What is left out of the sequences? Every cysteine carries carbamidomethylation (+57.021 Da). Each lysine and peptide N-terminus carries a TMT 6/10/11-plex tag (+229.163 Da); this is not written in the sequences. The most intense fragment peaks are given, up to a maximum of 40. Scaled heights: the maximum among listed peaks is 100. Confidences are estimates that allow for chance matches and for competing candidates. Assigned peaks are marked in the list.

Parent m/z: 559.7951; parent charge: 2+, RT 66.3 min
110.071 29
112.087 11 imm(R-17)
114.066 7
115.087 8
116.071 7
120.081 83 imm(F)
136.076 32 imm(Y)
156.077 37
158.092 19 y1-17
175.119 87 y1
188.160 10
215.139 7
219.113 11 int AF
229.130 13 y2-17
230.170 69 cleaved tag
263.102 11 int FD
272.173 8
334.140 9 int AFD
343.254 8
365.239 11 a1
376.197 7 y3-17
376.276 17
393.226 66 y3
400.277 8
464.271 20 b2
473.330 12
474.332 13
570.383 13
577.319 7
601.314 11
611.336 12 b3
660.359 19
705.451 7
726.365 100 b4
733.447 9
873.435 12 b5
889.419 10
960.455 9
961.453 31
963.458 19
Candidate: YAFDFAR
Reliability: very high, 99%
Modified residues: only the fixed ones | Elemental formula: C51[13C]4H76N11[15N]O13 | Precursor mass error: -0.3 ppm | Matched intensity: 65% | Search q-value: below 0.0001 | Observed mass: 1117.576 Da | Order taken from the database: Y1-A2

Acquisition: Taxonomy: Homo sapiens. Sample conditions: strain: HEK293; material: cell lysate; treatment: anti-myc co-immunoprecipitation (PMP22 bait); extract: anti-myc immunoprecipitate; method: TMT 6-plex, MudPIT LC-MS/MS. enzyme=trypsin. The peptide ions were fragmented by HCD.